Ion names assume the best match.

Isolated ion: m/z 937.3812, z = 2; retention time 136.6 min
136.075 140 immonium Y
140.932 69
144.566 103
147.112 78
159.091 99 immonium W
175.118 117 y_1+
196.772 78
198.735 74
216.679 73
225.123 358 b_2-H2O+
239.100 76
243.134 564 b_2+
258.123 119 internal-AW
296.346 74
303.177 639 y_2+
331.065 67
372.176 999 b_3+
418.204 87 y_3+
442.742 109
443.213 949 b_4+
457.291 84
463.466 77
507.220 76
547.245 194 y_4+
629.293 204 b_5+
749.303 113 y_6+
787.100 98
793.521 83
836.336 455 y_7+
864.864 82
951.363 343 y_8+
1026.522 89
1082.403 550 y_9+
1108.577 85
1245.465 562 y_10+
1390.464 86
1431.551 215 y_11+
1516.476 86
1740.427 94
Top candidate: [Acetyl]-SIEAWYMDSSDEDQR [99%]
Elemental formula: C78H112N20O32S; Calculated monoisotopic mass: 1872.7472 Da; Error: +0.3 ppm; Intensity explained: 79%; Backbone bonds with an ion: 12 of 14; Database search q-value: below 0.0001; Species: Dicentrarchus labrax; Neutral mass: 1872.748 Da

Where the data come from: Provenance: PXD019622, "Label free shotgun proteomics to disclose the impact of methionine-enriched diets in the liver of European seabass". Species: Dicentrarchus labrax. Sample conditions: material: liver; time: 85 days of feeding. Peptides were generated by digestion with trypsin. The instrument used was Q Exactive.